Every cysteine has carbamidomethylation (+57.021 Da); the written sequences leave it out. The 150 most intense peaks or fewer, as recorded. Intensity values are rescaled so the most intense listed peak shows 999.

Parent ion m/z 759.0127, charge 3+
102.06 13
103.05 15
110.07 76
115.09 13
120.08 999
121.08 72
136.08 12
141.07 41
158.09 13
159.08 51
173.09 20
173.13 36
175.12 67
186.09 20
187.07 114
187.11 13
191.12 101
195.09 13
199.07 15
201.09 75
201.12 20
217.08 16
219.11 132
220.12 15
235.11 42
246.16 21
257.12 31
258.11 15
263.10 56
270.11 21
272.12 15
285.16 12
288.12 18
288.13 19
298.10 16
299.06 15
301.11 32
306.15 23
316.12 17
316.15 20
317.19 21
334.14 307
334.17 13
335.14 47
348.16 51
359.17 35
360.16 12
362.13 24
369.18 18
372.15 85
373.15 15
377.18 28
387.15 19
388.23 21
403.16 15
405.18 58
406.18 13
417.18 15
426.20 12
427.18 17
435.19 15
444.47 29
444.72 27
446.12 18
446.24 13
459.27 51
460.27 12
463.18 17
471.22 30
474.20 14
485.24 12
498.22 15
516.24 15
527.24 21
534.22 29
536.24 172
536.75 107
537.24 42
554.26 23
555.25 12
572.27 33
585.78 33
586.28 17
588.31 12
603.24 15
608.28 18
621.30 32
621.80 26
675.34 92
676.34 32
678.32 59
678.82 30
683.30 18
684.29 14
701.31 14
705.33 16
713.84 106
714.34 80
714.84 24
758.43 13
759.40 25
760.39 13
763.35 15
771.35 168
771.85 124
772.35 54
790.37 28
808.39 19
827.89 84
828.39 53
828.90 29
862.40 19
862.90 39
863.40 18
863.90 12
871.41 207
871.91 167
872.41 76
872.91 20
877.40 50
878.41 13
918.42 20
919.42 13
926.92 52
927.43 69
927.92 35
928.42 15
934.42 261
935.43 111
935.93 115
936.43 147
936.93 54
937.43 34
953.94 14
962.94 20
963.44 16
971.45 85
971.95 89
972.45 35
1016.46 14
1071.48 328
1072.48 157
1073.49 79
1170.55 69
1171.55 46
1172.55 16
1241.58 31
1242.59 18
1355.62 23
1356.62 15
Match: unassigned

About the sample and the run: Biological source: Oryza sativa. Recorded for this sample: strain: Zhonghua 11 (japonica); material: seedlings; extract: anti-FLAG immunoprecipitation, in-gel trypsin digest. Instrument used: LTQ Orbitrap Velos. MS2 resolution: low (0.5 m/z tolerance).